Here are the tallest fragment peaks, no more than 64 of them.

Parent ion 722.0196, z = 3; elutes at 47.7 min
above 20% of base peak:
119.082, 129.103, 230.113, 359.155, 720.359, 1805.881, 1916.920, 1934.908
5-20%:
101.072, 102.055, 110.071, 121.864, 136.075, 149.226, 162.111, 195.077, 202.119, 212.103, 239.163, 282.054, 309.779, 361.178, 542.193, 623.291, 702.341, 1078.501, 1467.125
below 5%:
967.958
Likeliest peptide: TQETQELQKTQEPPSYEK - fairly confident
Chemical formula: C92H146N24O36
Calculated mass: 2163.0332 Da
Explained intensity: 77%
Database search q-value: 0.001
Measured neutral mass: 2163.037 Da
Order not shown by the fragments: T1-Q2, T4-K9, T10-E12, P14-K18
Assignments: 101.07 = imm. Q, 102.06 = imm. E, 129.10 = y(1)-H2O+, 136.08 = imm. Y, 202.12 = a(2)+, 212.10 = b(2)-H2O+, 230.11 = b(2)+, 359.16 = b(3)+, 623.29 = y(5)+, 702.34 = y(6)-H2O+, 720.36 = y(6)+, 967.96 = y(16)++, 1078.50 = y(9)+, 1805.88 = y(15)+, 1916.92 = y(16)-H2O+, 1934.91 = y(16)+

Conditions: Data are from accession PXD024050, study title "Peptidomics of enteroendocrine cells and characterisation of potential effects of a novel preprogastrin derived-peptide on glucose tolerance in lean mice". In terms of species, the sample is from Mus musculus. No protease step here; the peptides were measured undigested. Instrument for these spectra: Q Exactive.